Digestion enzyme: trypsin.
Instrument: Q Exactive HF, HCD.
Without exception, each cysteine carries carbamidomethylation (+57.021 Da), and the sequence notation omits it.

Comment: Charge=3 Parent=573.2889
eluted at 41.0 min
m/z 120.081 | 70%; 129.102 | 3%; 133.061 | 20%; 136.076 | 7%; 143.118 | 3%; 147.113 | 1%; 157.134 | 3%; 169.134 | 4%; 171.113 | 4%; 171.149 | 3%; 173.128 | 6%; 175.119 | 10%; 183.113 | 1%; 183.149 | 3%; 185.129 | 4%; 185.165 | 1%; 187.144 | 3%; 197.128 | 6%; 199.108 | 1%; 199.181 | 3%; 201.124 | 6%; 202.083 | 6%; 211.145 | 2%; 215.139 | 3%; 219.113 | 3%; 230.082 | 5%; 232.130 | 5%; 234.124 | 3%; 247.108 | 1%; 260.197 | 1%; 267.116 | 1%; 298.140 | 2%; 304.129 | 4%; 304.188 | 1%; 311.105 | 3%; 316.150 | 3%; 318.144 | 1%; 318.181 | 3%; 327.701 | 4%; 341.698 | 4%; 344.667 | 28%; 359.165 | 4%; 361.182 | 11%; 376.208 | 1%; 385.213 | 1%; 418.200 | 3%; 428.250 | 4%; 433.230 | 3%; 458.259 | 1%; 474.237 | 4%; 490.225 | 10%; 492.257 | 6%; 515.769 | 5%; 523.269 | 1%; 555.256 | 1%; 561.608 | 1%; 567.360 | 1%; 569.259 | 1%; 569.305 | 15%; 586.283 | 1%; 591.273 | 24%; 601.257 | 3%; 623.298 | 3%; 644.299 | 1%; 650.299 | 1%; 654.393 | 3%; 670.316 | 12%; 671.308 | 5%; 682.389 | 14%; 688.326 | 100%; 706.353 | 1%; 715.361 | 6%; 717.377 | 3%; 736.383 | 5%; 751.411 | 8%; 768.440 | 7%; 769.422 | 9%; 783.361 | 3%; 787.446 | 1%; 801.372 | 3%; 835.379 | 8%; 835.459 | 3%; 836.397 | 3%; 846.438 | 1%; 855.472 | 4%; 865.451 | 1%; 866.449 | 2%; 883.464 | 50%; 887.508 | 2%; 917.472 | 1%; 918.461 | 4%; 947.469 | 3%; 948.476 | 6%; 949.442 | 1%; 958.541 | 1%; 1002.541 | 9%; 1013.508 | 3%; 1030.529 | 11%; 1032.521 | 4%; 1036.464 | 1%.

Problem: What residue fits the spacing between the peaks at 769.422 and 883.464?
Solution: The separation is 114.042, consistent with asparagine (N) at residue mass 114.043.

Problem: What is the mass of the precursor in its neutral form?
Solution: 1716.845 Da, calculated as (m/z − 1.00728) × 3.

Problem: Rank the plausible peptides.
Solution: N(+0.98)SRPLLSNFPTEGER - fairly confident

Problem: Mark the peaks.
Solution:
175.119 → y_1
361.182 → y_3
490.225 → y_4
591.273 → y_5
688.326 → y_6
344.667 → y_6 2+
418.200 → y_7 2+
949.442 → y_8
1036.464 → y_9
359.165 → b_3
569.305 → b_5
682.389 → b_6
341.698 → b_6 2+
769.422 → b_7
385.213 → b_7 2+
883.464 → b_8
1030.529 → b_9
515.769 → b_9 2+
670.316 → y_6-H2O
751.411 → b_7-H2O
376.208 → b_7-H2O 2+
865.451 → b_8-H2O
433.230 → b_8-H2O 2+
1013.508 → b_9-NH3
654.393 → a_6
855.472 → a_8
1002.541 → a_9
171.113 → internal-PT-CO
173.128 → internal-LS-CO
183.113 → internal-LS-H2O
183.149 → internal-PL-CO
199.108 → internal-PT
201.124 → internal-LS
202.083 → internal-SN
211.145 → internal-PL
428.250 → internal-LLSN
120.081 → F immonium

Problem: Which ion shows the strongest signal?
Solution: The ion observed at m/z 688.326 is y_6. It represents the last 6 residues (PTEGER), charge 1+.